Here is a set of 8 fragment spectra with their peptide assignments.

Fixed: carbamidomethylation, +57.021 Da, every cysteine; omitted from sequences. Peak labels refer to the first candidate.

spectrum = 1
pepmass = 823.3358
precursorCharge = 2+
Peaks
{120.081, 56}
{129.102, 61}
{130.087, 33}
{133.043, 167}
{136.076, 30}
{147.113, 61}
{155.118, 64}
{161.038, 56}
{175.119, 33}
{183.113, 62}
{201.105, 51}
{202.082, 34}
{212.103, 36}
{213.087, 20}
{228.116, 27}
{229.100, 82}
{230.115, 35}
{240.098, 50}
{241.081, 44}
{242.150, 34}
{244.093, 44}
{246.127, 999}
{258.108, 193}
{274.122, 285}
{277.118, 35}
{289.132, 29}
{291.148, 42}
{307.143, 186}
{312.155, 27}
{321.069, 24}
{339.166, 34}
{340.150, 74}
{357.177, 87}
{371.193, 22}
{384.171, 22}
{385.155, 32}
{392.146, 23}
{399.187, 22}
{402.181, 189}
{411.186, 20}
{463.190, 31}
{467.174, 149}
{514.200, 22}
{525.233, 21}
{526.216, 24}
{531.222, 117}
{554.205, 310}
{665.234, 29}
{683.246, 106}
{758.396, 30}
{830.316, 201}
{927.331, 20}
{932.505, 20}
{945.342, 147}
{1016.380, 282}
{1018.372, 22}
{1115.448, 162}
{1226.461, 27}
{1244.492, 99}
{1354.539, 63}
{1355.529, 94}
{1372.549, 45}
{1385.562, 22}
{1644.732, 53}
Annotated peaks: [(120.081, "Imm-F"), (129.102, "y1-H2O"), (130.087, "y1-NH3"), (133.043, "a1"), (147.113, "y1"), (230.115, "internal QE-CO"), (240.098, "internal QE-H2O"), (242.150, "internal IQ"), (246.127, "a2"), (258.108, "internal QE"), (274.122, "b2"), (277.118, "internal FE"), (289.132, "y2-H2O"), (307.143, "y2"), (321.069, "internal CC"), (339.166, "internal QEV-H2O"), (357.177, "internal QEV"), (371.193, "internal IQE"), (384.171, "b3-H2O"), (385.155, "b3-NH3"), (392.146, "internal DFE"), (402.181, "b3"), (467.174, "y3"), (514.200, "b4-NH3"), (531.222, "b4"), (554.205, "y4"), (665.234, "y5-H2O"), (683.246, "y5"), (830.316, "y6"), (927.331, "y7-H2O"), (945.342, "y7"), (1016.380, "y8"), (1115.448, "y9"), (1244.492, "y10"), (1354.539, "y11-H2O"), (1355.529, "y11-NH3"), (1372.549, "y11")]
Possible peptides:
* CIQEVADFESCCK [99%]
Modified residues: only the fixed ones | Precursor error: -0.7 ppm | Neutral mass: 1644.657 Da

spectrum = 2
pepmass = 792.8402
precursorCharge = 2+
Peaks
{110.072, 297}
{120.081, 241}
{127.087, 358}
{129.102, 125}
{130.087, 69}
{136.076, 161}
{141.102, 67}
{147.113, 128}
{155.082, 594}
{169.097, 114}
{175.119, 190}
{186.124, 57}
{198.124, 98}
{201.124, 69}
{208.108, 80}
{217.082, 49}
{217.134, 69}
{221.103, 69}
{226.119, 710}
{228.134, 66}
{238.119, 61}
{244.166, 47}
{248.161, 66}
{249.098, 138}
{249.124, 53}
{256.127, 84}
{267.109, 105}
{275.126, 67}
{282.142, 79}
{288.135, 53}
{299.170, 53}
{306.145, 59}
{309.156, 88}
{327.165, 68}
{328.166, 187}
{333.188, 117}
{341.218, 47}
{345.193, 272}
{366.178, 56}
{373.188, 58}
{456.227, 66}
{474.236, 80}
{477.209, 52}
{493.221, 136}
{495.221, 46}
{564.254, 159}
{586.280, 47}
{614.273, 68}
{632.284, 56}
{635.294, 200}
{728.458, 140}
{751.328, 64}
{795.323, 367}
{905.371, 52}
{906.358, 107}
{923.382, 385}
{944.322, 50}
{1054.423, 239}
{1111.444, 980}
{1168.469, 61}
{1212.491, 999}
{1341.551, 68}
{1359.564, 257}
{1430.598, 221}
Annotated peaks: [(120.081, "Imm-F"), (127.087, "a2"), (141.102, "internal PA-CO"), (155.082, "b2"), (169.097, "internal PA"), (175.119, "y1"), (198.124, "a3"), (208.108, "b3-H2O"), (226.119, "b3"), (249.124, "internal FT"), (288.135, "internal FTG-H2O"), (306.145, "internal FTG"), (333.188, "y3"), (345.193, "a4"), (373.188, "b4"), (456.227, "b5-H2O"), (474.236, "b5"), (493.221, "y4"), (564.254, "y5"), (635.294, "y6"), (795.323, "y7"), (905.371, "y8-H2O"), (906.358, "y8-NH3"), (923.382, "y8"), (1054.423, "y9"), (1111.444, "y10"), (1212.491, "y11"), (1341.551, "y12-H2O"), (1359.564, "y12"), (1430.598, "y13")]
Possible peptides:
* GPAFTGMQCAACGTR [99%]
Modified residues: only the fixed ones | Precursor error: +1.0 ppm | Neutral mass: 1583.666 Da

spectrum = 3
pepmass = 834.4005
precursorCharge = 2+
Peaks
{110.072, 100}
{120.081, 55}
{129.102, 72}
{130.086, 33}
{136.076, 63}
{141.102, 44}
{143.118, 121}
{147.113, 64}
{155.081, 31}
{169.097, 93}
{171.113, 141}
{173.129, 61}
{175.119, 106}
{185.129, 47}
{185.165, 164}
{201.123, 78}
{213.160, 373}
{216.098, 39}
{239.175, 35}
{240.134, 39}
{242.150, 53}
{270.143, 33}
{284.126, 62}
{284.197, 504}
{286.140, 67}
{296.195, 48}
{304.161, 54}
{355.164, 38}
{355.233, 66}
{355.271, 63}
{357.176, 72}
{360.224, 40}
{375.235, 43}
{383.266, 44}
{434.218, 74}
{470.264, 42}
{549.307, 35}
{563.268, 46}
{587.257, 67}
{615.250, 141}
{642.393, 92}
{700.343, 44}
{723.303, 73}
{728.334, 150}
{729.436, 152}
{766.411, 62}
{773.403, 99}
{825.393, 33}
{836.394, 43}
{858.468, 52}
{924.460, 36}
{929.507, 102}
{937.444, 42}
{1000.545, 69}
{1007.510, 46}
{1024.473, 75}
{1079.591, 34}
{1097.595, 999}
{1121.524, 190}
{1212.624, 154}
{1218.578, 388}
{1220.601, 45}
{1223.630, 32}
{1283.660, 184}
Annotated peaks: [(120.081, "Imm-F"), (129.102, "y1-H2O"), (130.086, "y1-NH3"), (147.113, "y1"), (201.123, "y2-NH3"), (216.098, "b2"), (563.268, "y5"), (773.403, "y7"), (825.393, "p-H2O++"), (1007.510, "y9")]
Possible peptides:
* QSTMGGVSFPITEDAK [90%]
Modified residues: none | Precursor error: -0.5 ppm | Neutral mass: 1666.786 Da

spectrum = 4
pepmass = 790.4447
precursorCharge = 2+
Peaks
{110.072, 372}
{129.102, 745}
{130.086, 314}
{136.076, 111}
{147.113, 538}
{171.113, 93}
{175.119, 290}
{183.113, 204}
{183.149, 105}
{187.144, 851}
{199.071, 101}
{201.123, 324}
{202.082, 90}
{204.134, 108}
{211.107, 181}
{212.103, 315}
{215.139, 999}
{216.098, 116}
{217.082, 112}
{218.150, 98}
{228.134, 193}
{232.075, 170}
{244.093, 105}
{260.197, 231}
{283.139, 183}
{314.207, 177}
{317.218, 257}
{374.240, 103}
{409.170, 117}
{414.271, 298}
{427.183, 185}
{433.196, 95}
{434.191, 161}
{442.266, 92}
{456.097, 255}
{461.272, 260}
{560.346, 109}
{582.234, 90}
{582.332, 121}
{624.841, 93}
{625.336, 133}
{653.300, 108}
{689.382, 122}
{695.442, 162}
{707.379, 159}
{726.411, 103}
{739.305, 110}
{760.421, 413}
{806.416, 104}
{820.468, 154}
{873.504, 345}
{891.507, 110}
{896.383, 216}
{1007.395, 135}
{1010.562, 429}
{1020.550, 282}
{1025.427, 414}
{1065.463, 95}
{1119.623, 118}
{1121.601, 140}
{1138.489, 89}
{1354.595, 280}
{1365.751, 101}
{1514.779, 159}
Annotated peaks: [(110.072, "Imm-H"), (129.102, "y1-H2O"), (130.086, "y1-NH3"), (147.113, "y1"), (187.144, "a2"), (202.082, "internal SN"), (215.139, "b2"), (228.134, "internal VQ"), (260.197, "y2"), (314.207, "b3"), (374.240, "y3"), (414.271, "a4"), (442.266, "b4"), (461.272, "y4"), (560.346, "y5"), (624.841, "y11-H2O++"), (625.336, "y11-NH3++"), (689.382, "y6"), (707.379, "b6"), (760.421, "y7"), (820.468, "b7"), (873.504, "y8"), (891.507, "b8"), (1010.562, "y9"), (1020.550, "b9"), (1119.623, "b10"), (1121.601, "y10-NH3"), (1365.751, "y12")]
Possible peptides:
* TLVQQHLAEVSNLK [99%]
Modified residues: none | Precursor error: +1.2 ppm | Neutral mass: 1578.875 Da

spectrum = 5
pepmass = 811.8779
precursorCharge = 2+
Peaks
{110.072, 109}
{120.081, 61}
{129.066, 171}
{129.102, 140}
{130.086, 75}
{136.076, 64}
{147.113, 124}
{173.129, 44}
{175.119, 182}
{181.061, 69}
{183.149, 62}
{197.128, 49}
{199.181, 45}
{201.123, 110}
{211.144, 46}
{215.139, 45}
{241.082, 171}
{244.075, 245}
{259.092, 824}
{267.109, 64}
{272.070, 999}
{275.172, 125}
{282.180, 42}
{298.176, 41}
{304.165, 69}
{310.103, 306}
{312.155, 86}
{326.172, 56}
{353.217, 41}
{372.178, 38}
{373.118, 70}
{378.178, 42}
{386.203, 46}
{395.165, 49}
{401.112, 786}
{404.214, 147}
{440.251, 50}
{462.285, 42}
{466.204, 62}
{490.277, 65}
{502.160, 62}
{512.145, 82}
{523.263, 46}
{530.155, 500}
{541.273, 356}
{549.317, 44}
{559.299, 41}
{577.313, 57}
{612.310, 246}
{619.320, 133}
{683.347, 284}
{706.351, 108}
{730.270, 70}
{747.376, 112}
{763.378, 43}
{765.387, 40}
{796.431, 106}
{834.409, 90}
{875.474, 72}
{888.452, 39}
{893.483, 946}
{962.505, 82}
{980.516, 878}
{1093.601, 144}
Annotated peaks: [(110.072, "Imm-H"), (129.066, "internal GA"), (129.102, "y1-H2O"), (130.086, "y1-NH3"), (147.113, "y1"), (183.149, "internal PL-CO"), (201.123, "y2-NH3"), (211.144, "internal PL"), (241.082, "internal EE-H2O"), (244.075, "a2"), (259.092, "internal EE"), (267.109, "internal HE"), (272.070, "b2"), (275.172, "y3"), (282.180, "internal PLA"), (298.176, "internal ISP"), (353.217, "internal PLAA"), (372.178, "internal EEI"), (373.118, "a3"), (386.203, "y4-H2O"), (395.165, "internal AHEG"), (401.112, "b3"), (404.214, "y4"), (490.277, "internal PLAAH"), (502.160, "a4"), (512.145, "b4-H2O"), (523.263, "y5-H2O"), (530.155, "b4"), (541.273, "y5"), (612.310, "y6"), (619.320, "internal PLAAHE"), (683.347, "y7"), (730.270, "b6"), (796.431, "y8"), (875.474, "y9-H2O"), (893.483, "y9"), (962.505, "y10-H2O"), (980.516, "y10"), (1093.601, "y11")]
Possible peptides:
* (-17.03)-QCEEISPLAAHEGAK [99%]
Modified residues: cyclisation to pyroglutamate on the N-terminus | Precursor error: +0.4 ppm | Neutral mass: 1621.741 Da

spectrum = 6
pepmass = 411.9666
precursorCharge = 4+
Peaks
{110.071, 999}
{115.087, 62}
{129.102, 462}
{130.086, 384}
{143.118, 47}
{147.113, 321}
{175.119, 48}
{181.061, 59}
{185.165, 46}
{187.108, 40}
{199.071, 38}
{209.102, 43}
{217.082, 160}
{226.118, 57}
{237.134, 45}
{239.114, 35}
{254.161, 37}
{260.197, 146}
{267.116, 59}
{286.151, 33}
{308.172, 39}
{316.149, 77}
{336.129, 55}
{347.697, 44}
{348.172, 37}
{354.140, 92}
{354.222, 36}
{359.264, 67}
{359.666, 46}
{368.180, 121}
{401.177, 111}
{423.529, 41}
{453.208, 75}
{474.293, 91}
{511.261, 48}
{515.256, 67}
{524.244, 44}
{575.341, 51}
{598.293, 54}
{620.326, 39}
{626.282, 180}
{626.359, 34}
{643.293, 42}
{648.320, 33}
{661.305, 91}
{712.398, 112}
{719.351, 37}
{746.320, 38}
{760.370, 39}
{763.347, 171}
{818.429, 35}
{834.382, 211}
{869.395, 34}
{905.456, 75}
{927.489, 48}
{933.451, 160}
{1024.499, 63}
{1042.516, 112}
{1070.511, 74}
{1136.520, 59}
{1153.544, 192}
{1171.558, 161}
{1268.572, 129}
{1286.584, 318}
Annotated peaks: [(110.071, "Imm-H"), (129.102, "y1-H2O"), (130.086, "y1-NH3"), (147.113, "y1"), (209.102, "internal HA"), (217.082, "a2"), (226.118, "internal PQ"), (237.134, "internal VH"), (239.114, "internal HT"), (254.161, "internal RP"), (260.197, "y2"), (286.151, "internal ER"), (308.172, "internal HAV"), (316.149, "internal TDV"), (336.129, "internal HTD-H2O"), (347.697, "y6-H2O++"), (354.140, "internal HTD"), (359.264, "y3"), (401.177, "b3"), (453.208, "internal VHTD"), (474.293, "y4"), (511.261, "internal ERPQ"), (575.341, "y5"), (598.293, "a5"), (626.282, "b5"), (712.398, "y6"), (746.320, "b6-NH3"), (763.347, "b6"), (834.382, "b7"), (905.456, "a8"), (933.451, "b8"), (1042.516, "a9"), (1070.511, "b9"), (1153.544, "b10-H2O"), (1171.558, "b10"), (1268.572, "b11-H2O"), (1286.584, "b11")]
Possible peptides:
* DERPQHAVHTDVIK [99%]
Modified residues: none | Precursor error: -0.4 ppm | Neutral mass: 1643.837 Da

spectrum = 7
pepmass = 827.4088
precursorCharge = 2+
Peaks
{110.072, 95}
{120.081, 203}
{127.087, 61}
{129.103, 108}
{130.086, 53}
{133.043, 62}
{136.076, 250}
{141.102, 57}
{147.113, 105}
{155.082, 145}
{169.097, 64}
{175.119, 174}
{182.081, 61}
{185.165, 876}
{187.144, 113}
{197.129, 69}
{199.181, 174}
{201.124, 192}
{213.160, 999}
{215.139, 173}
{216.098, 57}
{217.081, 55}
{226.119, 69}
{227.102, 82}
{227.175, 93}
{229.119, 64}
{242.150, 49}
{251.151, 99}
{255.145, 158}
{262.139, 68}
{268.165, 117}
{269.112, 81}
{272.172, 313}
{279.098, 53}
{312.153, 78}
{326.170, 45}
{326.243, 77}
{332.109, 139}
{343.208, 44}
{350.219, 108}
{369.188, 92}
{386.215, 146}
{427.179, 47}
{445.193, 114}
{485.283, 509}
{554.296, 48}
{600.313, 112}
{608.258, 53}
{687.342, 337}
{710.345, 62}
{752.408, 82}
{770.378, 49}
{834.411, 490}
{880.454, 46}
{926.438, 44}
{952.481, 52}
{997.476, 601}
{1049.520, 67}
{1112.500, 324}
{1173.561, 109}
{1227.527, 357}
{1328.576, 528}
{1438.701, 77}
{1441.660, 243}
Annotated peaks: [(120.081, "Imm-F"), (136.076, "Imm-Y"), (175.119, "y1"), (185.165, "a2"), (187.144, "internal LT-CO"), (197.129, "internal LT-H2O"), (199.181, "internal LL-CO"), (213.160, "b2"), (215.139, "internal LT"), (217.081, "internal TD"), (227.175, "internal LL"), (255.145, "y2-NH3"), (272.172, "y2"), (279.098, "internal DY"), (326.243, "b3"), (332.109, "internal TDD"), (369.188, "y3-NH3"), (386.215, "y3"), (445.193, "internal LTDD"), (485.283, "y4"), (600.313, "y5"), (687.342, "y6"), (834.411, "y7"), (997.476, "y8"), (1112.500, "y9"), (1227.527, "y10"), (1328.576, "y11"), (1441.660, "y12")]
Possible peptides:
* VLLTDDYFSDVNPR [99%]
Modified residues: none | Precursor error: -0.9 ppm | Neutral mass: 1652.803 Da

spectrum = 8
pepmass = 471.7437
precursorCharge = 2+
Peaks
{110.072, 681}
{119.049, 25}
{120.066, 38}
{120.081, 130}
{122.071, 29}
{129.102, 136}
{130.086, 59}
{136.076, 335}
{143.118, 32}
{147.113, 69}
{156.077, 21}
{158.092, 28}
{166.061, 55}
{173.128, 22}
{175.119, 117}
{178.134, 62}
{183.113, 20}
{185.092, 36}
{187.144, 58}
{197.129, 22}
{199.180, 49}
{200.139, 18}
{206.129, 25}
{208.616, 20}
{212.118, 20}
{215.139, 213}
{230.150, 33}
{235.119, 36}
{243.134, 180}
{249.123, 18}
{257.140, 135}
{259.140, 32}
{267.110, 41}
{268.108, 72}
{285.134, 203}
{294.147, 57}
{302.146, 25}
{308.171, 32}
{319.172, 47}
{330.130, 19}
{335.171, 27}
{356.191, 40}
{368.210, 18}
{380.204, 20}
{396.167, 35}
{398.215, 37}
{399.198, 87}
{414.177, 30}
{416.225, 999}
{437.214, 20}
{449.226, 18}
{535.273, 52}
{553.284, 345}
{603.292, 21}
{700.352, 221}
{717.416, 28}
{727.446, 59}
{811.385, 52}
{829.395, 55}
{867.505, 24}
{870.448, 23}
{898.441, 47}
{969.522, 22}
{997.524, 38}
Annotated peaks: [(110.072, "Imm-H"), (120.081, "Imm-F"), (158.092, "y1-NH3"), (175.119, "y1"), (185.092, "internal PS"), (208.616, "y4++"), (215.139, "a2"), (235.119, "internal HP"), (243.134, "b2"), (257.140, "internal FH-CO"), (285.134, "internal FH"), (302.146, "y3-NH3"), (319.172, "y3"), (396.167, "internal EFH-H2O"), (398.215, "y4-H2O"), (399.198, "y4-NH3"), (414.177, "internal EFH"), (416.225, "y4"), (535.273, "y5-H2O"), (553.284, "y5"), (700.352, "y6"), (811.385, "y7-H2O"), (829.395, "y7")]
Possible peptides:
* LEFHPSGR [99%]
Modified residues: none | Precursor error: +1.0 ppm | Neutral mass: 941.473 Da

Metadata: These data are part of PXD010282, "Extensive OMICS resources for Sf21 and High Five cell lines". Species listed for the study: Spodoptera frugiperda and Trichoplusia ni. The proteins underwent trypsin digestion. Fragments with a clear isotope pattern were recalculated as singly charged ions.